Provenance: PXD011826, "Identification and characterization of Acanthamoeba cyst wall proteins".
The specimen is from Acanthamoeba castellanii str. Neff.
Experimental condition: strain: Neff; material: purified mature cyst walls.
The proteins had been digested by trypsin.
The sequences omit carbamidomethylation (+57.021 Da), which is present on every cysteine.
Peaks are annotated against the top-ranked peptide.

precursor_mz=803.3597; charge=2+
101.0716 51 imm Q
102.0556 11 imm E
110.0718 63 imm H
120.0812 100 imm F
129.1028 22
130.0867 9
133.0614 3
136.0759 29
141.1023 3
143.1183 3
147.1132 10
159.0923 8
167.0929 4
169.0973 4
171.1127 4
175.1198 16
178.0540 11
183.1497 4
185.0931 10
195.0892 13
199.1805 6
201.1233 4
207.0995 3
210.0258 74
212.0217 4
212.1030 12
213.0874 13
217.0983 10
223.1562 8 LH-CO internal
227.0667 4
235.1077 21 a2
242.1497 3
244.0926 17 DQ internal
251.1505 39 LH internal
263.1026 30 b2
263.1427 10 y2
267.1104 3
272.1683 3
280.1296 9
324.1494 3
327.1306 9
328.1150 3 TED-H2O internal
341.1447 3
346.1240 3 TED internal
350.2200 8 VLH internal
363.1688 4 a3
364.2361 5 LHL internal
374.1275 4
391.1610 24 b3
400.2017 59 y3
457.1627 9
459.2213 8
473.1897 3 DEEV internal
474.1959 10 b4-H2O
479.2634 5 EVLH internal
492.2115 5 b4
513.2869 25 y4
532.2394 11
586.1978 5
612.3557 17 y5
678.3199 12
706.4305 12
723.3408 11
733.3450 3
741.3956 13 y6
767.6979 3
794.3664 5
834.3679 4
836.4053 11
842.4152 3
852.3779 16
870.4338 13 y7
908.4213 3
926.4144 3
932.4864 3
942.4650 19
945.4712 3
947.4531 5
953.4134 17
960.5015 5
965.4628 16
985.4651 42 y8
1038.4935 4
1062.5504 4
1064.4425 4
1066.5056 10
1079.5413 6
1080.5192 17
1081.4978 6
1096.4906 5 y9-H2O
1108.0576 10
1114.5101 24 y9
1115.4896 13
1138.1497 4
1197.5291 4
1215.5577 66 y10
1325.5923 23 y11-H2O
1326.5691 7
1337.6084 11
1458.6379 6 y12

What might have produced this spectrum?
FDQTEDEEVLHLM, 99%

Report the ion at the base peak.
The ion observed at m/z 120.0812 is imm F. It represents the immonium ion of phenylalanine.

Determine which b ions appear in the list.
b2, b3 and b4.

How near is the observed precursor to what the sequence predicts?
Computed m/z 803.3587, giving +1.3 ppm error.

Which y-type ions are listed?
y2, y3, y4, y5, y6, y7, y8, y9, y10 and y12.